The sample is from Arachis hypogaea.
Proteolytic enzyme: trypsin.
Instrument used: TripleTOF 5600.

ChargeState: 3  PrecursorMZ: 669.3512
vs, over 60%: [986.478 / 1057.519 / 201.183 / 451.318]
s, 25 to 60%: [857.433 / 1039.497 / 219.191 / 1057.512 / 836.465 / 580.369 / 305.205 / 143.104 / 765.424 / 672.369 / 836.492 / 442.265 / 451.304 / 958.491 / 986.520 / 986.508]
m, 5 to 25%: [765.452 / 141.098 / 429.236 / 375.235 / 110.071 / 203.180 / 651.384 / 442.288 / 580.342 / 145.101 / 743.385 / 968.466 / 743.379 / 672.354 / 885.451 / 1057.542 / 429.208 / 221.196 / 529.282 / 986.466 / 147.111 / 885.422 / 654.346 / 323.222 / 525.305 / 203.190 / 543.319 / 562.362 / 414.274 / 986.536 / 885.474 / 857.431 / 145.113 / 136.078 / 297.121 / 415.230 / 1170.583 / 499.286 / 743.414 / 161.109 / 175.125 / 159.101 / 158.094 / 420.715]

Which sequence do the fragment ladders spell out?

For precursor m/z 669.3512 and charge 3+: neutral mass 2005.032 Da.

y series (read from the C-terminus; start 19.018, water plus a proton):
y1 451.318: +432.300 = K(+304.21)
y2 580.369: +129.051 = E
y4 765.452: +185.083 = a gap, perhaps A + N, or G + Q
Intact peptide (MH+) less the final y ion: 1240.59 = residues left unassigned

b series read N-terminus first; origin at a proton (1.007):
b1 442.265: +441.258 = H with the terminal +304.21
b2 543.319: +101.054 = T
b3 672.354: +129.035 = E
b4 743.385: +71.031 = A
b5 857.433: +114.048 = N
b6 986.478: +129.045 = E
b7 1057.519: +71.041 = A
b8 1170.583: +113.064 = L/I

The complement of y 765.452 lies 71.01 from b 1170.583: A

Together the steps give [iTRAQ8plex]-HTEANEALA[185.083]EK[iTRAQ8plex], with each open stretch written as its mass. Read L as L or I.

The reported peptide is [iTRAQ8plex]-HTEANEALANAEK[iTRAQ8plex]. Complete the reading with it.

NA accounts for the 185.083 gap (calc. 185.080).
Peptide mass: 2005.069 Da (calculated).

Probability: 99%
What each peak is: 451.318 y1; 580.369 y2; 651.384 y3; 765.452 y4; 836.465 y5; 442.265 b1; 543.319 b2; 672.354 b3; 743.385 b4; 857.433 b5; 986.478 b6; 1057.519 b7; 1170.583 b8; 525.305 b2-H2O; 654.346 b3-H2O; 420.715 b5-NH3(2+); 968.466 b6-H2O; 1039.497 b7-H2O; 414.274 a1; 110.071 imm(H)